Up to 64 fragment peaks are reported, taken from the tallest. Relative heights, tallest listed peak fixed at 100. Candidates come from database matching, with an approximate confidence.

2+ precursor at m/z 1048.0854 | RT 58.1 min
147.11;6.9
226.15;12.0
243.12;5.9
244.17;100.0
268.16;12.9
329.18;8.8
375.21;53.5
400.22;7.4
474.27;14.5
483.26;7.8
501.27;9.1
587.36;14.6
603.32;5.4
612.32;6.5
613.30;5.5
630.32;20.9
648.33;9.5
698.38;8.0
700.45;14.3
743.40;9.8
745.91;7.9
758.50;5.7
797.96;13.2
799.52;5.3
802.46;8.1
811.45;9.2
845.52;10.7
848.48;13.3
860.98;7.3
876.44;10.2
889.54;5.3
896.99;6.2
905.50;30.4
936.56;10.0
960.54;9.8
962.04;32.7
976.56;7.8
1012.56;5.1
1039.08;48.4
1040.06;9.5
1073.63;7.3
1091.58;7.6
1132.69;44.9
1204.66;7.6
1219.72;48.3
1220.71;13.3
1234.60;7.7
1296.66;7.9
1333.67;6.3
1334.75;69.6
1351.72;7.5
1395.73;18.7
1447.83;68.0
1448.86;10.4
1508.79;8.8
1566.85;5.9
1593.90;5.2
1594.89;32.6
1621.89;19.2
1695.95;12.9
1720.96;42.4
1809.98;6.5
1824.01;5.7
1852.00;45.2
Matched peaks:
- 147.11: y1 +K
- 244.17: y2 +P
- 375.21: y3 +M
- 474.27: y4 +V
- 587.36: y5 +L
- 700.45: y6 +L
- 799.52: y7 +V
- 936.56: y8 +H
- 1132.69: y10 +PV
- 1219.72: y11 +S
- 1334.75: y12 +D
- 1447.83: y13 +L
- 1594.89: y14 +F
- 797.96: y14^2
- 1695.95: y15 +T
- 848.48: y15^2
- 1809.98: y16 +N
- 905.50: y16^2
- 962.04: y17^2 +L
- 1012.56: y18^2 +T
- 400.22: b4
- 501.27: b5 +T
- 648.33: b6 +F
- 876.44: b8 +LD
- 1296.66: b12
- 1395.73: b13 +V
- 698.38: b13^2
- 1508.79: b14 +L
- 1621.89: b15 +L
- 811.45: b15^2
- 1720.96: b16 +V
- 860.98: b16^2
- 1852.00: b17 +M
- 226.15: y2-18
- 896.99: y16-17^2
- 268.16: b3-18
- 483.26: b5-18
- 630.32: b6-18
- 743.40: b7-18
- 745.91: b14-18^2
- 802.46: b15-18^2
- 1593.90: a15
- 1824.01: a17
- 1039.08: p-18^2
- 329.18: internal TLN
Proposed peptide: ATLNTFLDSPVHVLLVMPK
Match probability: 99%
Not ruled out: none in contention
Modified residues: none
Elemental formula: C97H159N23O26S
Calculated monoisotopic mass: 2094.1547 Da
Mass error: +0.7 ppm
Explained intensity: 87%
Observed mass: 2094.156 Da
Residues whose order the peaks leave open: P10-V11

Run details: The sample: run type: standard. Peptides were fragmented with HCD. Material: synthetic peptides.